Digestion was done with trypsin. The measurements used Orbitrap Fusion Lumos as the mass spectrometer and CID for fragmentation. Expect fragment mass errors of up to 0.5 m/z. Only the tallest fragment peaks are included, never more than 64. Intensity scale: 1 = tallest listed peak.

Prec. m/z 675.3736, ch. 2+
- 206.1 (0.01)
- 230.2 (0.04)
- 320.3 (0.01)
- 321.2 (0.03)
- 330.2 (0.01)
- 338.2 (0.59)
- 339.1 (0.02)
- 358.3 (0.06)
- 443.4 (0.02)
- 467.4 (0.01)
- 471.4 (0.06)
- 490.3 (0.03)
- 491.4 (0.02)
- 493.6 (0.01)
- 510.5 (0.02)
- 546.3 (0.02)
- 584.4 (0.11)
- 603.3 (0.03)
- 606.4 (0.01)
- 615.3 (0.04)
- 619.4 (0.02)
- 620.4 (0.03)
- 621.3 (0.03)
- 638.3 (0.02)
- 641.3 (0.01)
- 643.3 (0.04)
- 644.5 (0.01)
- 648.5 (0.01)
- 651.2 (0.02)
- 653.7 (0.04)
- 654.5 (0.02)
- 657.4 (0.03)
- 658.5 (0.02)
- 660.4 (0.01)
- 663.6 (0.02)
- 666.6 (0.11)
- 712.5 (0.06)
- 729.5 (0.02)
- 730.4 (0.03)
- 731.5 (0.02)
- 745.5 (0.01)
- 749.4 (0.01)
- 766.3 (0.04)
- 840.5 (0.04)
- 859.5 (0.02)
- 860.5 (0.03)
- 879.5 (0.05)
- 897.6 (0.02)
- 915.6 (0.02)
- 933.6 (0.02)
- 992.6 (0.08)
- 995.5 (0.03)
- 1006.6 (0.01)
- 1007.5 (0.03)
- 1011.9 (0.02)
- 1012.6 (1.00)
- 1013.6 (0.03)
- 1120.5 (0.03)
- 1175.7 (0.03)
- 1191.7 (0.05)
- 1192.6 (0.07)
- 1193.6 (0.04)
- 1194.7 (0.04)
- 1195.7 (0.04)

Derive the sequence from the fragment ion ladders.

Precursor record: m/z 675.3736 | charge 2+ | neutral mass 1348.733 Da.

With water plus a proton (19.018) as the starting point, the y ladder from the C-terminus reads:
y2 338.2: +319.2 = a gap consistent with R + Y
y(n) 638.3: +300.1 = a gap consistent with H + Y, or N + W
y(n) 766.3: +128.0 = Q
y(n) 992.6: +226.3 = a gap consistent with E + P, or L/I + L/I
MH+ - last y ion: 357.1 = Q with the terminal +229.16

b ions, from the N-terminus, starting at a proton (1.007):
b1 358.3: +357.3 = Q with the terminal +229.16
b2 471.4: +113.1 = L/I
b3 584.4: +113.0 = L/I
b4 712.5: +128.1 = Q
b5 840.5: +128.0 = Q
b6 897.6: +57.1 = G
b7 1012.6: +115.0 = D
b8 1175.7: +163.1 = Y
From the last b ion to the whole peptide (MH+, less water): 156.0 = R

matched_peptide = (tmt)-QLIQQGDYR; calculated_mass = 1348.730 Da. Telling L from I takes more than these masses.

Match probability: 0.99
Fragment assignments: 321.2 is y2-NH3+ | 330.2 is a1+ | 338.2 is y2+ | 358.3 is b1+ | 443.4 is a2+ | 471.4 is b2+ | 584.4 is b3+ | 638.3 is y5+ | 666.6 is p-H2O++ | 712.5 is b4+ | 766.3 is y6+ | 840.5 is b5+ | 897.6 is b6+ | 992.6 is y8+ | 995.5 is b7-NH3+ | 1012.6 is b7+ | 1013.6 is b7+ 13C | 1175.7 is b8+